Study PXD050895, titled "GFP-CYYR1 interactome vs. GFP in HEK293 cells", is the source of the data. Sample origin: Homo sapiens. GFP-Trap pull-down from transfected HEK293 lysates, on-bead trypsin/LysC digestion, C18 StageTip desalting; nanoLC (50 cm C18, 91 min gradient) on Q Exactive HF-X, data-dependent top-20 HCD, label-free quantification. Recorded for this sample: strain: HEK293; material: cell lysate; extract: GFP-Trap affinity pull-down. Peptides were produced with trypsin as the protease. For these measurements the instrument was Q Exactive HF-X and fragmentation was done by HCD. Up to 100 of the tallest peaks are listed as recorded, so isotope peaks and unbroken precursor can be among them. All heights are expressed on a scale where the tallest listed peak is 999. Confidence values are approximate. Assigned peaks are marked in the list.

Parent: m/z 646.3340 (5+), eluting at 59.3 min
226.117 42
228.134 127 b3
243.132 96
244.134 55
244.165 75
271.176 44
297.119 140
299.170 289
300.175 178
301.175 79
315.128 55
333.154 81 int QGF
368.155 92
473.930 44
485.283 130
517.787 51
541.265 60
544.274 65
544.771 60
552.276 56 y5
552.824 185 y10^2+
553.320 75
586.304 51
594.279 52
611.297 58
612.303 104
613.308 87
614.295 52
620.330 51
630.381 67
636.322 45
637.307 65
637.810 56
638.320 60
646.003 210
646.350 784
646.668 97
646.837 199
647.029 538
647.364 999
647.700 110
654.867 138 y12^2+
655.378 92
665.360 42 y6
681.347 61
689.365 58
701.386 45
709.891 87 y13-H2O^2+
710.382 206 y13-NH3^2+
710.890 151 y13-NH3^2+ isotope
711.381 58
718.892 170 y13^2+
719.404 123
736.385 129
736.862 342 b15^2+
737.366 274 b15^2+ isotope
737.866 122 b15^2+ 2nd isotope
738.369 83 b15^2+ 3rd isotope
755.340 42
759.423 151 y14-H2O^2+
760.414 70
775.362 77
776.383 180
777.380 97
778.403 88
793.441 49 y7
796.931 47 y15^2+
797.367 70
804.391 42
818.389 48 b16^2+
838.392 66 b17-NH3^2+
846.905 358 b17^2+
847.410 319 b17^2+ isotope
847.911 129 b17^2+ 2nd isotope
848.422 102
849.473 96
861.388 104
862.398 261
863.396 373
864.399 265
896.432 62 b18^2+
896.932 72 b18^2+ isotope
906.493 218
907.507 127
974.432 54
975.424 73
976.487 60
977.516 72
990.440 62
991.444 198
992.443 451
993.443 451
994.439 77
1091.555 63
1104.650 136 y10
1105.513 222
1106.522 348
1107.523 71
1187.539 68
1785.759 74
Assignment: VGAVDADKHHSLGGQYGVQGFPTIKIFGSNK
Posterior probability: 90%
Modifications: none
Share of listed intensity explained: 25%
Bonds covered: 10 of 30
Protein's organism: Homo sapiens
Residues the ladder does not order: V1-A3, V4-Q15, G20-F21, P22-I24, F27-K31